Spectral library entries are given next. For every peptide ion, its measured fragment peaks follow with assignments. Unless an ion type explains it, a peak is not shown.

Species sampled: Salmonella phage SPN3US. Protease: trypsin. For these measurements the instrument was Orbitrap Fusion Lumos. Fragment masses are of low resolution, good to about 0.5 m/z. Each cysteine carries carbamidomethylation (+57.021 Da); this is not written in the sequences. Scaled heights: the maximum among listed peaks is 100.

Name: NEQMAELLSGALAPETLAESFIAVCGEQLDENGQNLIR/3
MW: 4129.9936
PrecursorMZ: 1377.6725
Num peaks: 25
175.24 100 y1
244.14 33 b2
288.21 58 y2
372.04 47 b3
401.27 39 y3
503.27 28 b4
515.25 59 y4
556.19 34 b5-H2O
574.18 48 b5
700.38 91 y6
703.19 63 b6
704.18 24 b6 isotope
814.34 75 y7
816.37 68 b7
929.33 50 b8
943.38 44 y8
944.34 27 y8 isotope
999.34 26 b9-NH3
1058.43 88 y9
1059.44 70 y9 isotope
1144.54 41 b11
1145.39 22 b11 isotope
1171.55 38 y10
1257.47 26 b12
1328.72 22 b13
ID confidence: 99%

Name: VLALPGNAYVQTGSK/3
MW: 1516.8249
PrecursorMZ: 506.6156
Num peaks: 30
129.19 9 y1-H2O
136.14 69 Y immonium
147.13 9 y1
185.23 69 a2
199.26 30 b4²⁺
213.15 42 b2
284.26 45 b3
291.23 13 y3
310.33 9 y6²⁺
374.24 7 y4-H2O
392.27 42 y4
397.33 17 b4
418.32 6 y8-H2O²⁺
502.29 14 y5-H2O
503.26 31 y5-NH3
520.31 45 y5
551.36 7 b6
561.39 54 y11²⁺
619.34 100 y6
620.33 15 y6 isotope
644.43 13 y13-H2O²⁺
648.39 8 b7-NH3
665.38 17 b7
736.42 15 b8
782.42 58 y7
783.39 10 y7 isotope
853.41 14 y8
967.46 6 y9
1024.46 9 y10
1121.55 8 y11
ID confidence: 99%